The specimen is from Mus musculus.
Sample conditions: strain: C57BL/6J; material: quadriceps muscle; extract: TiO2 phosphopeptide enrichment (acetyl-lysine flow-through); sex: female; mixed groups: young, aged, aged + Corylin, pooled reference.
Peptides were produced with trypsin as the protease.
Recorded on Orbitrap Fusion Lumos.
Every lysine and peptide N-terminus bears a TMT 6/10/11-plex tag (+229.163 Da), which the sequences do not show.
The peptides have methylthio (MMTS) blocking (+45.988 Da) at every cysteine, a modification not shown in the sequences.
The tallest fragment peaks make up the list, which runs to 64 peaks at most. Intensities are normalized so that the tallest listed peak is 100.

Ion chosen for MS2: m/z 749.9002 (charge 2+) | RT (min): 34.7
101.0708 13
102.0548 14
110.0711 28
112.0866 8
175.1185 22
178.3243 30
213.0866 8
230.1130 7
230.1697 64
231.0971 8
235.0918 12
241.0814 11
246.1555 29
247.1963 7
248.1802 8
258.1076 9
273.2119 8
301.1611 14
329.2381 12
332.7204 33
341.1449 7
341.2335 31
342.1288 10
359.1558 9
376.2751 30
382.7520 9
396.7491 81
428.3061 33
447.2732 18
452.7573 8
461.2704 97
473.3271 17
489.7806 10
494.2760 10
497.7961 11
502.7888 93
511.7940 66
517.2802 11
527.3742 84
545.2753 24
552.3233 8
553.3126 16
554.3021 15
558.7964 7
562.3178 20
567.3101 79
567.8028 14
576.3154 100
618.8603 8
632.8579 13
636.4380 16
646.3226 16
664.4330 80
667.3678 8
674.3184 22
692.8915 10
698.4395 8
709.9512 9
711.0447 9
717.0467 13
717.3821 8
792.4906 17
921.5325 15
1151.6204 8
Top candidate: VVVHQETEISE 99%
Modified residues: only the fixed ones
Protein match: Protein 4.1 (Epb41, P48193)
Neutral mass: 1497.786 Da
Cleavage: one end was not made by the enzyme
Peaks accounted for: 101.0708 = imm. Q | 102.0548 = imm. E | 110.0711 = imm. H | 213.0866 = internal ET-H2O | 230.1130 = internal QE-CO | 230.1697 = intact tag | 231.0971 = internal ET | 235.0918 = y2 | 258.1076 = internal QE | 329.2381 = b1 | 341.1449 = internal QET-H2O | 359.1558 = internal QET | 396.7491 = b5²⁺ | 428.3061 = b2 | 452.7573 = b6-NH3²⁺ | 461.2704 = b6²⁺ | 502.7888 = b7-H2O²⁺ | 511.7940 = b7²⁺ | 527.3742 = b3 | 567.3101 = b8-H2O²⁺ | 567.8028 = b8-NH3²⁺ | 576.3154 = b8²⁺ | 632.8579 = b9²⁺ | 636.4380 = a4 | 664.4330 = b4 | 667.3678 = b10-H2O²⁺ | 792.4906 = b5 | 921.5325 = b6 | 1151.6204 = b8